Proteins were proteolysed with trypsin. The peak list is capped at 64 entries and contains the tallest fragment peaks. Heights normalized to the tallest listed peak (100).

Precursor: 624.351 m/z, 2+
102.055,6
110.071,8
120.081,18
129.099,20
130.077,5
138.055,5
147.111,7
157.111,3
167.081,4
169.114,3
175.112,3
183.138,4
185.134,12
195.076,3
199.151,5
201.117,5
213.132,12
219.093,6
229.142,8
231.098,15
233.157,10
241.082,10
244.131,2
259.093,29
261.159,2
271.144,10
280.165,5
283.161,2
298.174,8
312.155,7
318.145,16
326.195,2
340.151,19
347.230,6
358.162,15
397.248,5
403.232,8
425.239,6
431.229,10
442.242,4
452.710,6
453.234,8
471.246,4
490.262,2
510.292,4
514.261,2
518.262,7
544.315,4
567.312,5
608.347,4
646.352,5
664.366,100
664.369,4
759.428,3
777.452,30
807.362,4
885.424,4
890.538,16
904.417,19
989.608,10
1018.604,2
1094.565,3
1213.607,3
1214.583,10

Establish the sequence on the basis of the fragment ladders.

In neutral form, the 2+ precursor at m/z 624.351 has a mass of 1246.687 Da.

y ladder as read from the C-terminus, with water plus a proton (19.018) as the base:
y1 147.111: +128.093 = K
y3 347.230: +200.119 = perhaps L/I + S, or T + V (order unknown)
y4 510.292: +163.062 = Y
y5 567.312: +57.020 = G
y6 664.366: +97.054 = P
y7 777.452: +113.086 = L/I
y8 890.538: +113.086 = L/I
y9 989.608: +99.070 = V
Whole peptide (MH+) minus the last y ion: 258.09 = perhaps E + E

b ions read from the N-terminal end; the starting point is a proton (1.007):
b2 259.093: +258.086 = perhaps E + E
b3 358.162: +99.069 = V
b4 471.246: +113.084 = L/I

Reading, N- to C-terminus: (258.086 Da)VLLPGY(200.119 Da)K (unresolved stretches are given as masses). Mass does not tell L from I, so L stands for either.

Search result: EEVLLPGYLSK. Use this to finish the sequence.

- EE: calculated 258.085, observed 258.086
- LS: calculated 200.116, observed 200.119
Whole peptide: calculated 1246.681 Da, measured 1246.687.

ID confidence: strong
Assigned peaks:
a1	102.055
y1	147.111
a2	231.098
b2-H2O	241.082
b2	259.093
internal-PGY	318.145
b3-H2O	340.151
y3	347.230
b3	358.162
internal-LPGY	431.229
b4-H2O	453.234
b4	471.246
y4	510.292
internal-PGYLS	518.262
y5	567.312
y6-H2O	646.352
y6	664.366
y7	777.452
y8	890.538
y9	989.608